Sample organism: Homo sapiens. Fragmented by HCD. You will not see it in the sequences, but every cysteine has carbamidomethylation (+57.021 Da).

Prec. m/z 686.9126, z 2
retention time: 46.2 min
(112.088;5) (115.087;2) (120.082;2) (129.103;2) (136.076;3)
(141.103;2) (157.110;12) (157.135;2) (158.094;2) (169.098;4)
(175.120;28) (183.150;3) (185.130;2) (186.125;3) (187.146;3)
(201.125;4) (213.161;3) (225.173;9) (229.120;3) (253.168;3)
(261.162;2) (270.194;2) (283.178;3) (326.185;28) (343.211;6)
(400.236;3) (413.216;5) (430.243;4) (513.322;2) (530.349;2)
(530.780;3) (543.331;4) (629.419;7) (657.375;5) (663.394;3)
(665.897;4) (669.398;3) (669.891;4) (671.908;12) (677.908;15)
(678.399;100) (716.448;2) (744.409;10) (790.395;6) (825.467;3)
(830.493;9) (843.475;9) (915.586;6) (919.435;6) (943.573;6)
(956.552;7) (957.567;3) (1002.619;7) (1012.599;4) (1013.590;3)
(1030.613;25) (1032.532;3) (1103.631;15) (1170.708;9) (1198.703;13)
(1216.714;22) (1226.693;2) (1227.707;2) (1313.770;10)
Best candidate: RIFLVSNLSPAR (0.99)
Mods: none
Error: +8.7 ppm
Intensity explained: 81%
From protein: Interferon-inducible GTPase 5 (IRGC, Q6NXR0)
Position in protein: 211-222
Measured neutral mass: 1371.811 Da
What each peak is:
678.40,precursor-NH3++
175.12,y1
326.19,y3-NH3
1030.61,b9
1216.71,y11
1103.63,y10
677.91,precursor-H2O++
1198.70,b11
157.11,y1-H2O
744.41,y7
830.49,b7
1170.71,a11
843.48,y8
956.55,y9
629.42,b5
1002.62,a9
343.21,y3
915.59,a8
943.57,b8
413.22,y4-NH3
657.38,y6
112.09,Imm-R-NH3
430.24,y4
169.10,internal PA
543.33,y5
201.13,internal LS
1012.60,b9-H2O
1013.59,b9-NH3
213.16,internal LV
253.17,b2-NH3
825.47,y8-H2O
400.24,b3-NH3
530.35,b4
120.08,Imm-F
270.19,b2
158.09,y1-NH3
513.32,b4-NH3
261.16,internal IF
716.45,b6
141.10,internal PA-CO